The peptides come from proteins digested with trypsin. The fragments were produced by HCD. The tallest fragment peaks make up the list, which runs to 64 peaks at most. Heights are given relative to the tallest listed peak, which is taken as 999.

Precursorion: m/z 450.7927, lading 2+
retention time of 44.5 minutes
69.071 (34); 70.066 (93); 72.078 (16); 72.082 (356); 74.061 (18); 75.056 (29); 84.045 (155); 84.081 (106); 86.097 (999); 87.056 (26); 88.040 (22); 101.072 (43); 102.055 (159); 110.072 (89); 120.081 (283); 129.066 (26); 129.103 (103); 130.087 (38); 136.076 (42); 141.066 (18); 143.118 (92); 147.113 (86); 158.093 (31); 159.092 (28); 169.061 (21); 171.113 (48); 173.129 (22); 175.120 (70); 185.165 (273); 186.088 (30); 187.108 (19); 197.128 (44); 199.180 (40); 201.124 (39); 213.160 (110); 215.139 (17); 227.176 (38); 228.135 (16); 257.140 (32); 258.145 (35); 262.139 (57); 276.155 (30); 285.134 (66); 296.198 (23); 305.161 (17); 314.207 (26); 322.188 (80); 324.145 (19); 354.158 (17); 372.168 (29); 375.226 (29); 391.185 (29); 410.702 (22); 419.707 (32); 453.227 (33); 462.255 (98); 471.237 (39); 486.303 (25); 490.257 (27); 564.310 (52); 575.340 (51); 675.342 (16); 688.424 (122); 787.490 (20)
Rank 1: IVILSLDK (prob. 99%)
Precursor error: +1.9 ppm; Backbone bonds with an ion: 7 of 7
Fragment assignments: 72.082 imm(V), 84.081 imm(K-NH3), 86.097 imm(L/I), 88.040 imm(D), 129.103 y_1-H2O, 130.087 y_1-NH3, 147.113 y_1, 173.129 LS-CO internal, 185.165 a_2, 199.180 IL-CO internal, 201.124 LS internal, 213.160 b_2, 227.176 IL internal, 262.139 y_2, 296.198 ILS-H2O internal, 314.207 ILS internal, 375.226 y_3, 462.255 y_4, 575.340 y_5, 688.424 y_6, 787.490 y_7